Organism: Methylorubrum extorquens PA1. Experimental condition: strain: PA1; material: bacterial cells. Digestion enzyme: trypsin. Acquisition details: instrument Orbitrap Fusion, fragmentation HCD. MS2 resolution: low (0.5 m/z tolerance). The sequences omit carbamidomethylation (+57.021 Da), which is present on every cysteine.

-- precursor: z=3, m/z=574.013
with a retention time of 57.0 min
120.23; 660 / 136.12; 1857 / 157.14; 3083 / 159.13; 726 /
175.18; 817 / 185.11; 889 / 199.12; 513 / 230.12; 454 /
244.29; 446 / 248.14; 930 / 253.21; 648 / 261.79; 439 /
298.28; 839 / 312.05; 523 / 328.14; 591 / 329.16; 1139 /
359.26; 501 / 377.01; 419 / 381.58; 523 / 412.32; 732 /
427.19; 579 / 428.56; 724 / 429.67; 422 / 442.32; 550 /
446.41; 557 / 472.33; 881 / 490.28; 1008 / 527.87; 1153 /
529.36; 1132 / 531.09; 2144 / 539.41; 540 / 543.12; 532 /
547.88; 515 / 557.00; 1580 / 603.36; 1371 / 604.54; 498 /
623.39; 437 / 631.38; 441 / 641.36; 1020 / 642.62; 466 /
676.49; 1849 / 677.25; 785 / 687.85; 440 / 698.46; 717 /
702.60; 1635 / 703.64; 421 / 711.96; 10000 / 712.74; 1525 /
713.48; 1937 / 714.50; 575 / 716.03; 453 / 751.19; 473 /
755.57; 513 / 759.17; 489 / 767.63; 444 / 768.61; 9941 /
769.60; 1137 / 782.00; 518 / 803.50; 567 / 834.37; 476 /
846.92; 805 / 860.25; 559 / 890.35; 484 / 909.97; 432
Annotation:
y1 +R	175.18
y3 +GP	329.16
y4 +L	442.32
y5 +S	529.36
y7 +AL	713.48
y12++	641.36
y14++ +AA	711.96
y15++ +I	768.61
b2 +AL	185.11
b3 +I	298.28
b11-H2O++	531.09
a2 or y1-H2O	157.14
y13++ or b7-NH3	676.49
y7 M+1	714.50
Putative peptide: ALIAARPNTVALSLGPR
Match confidence: 99%
Chemical formula: C76H134N24O21
Explained intensity: 51%
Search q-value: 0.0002
Precursor neutral mass: 1719.017 Da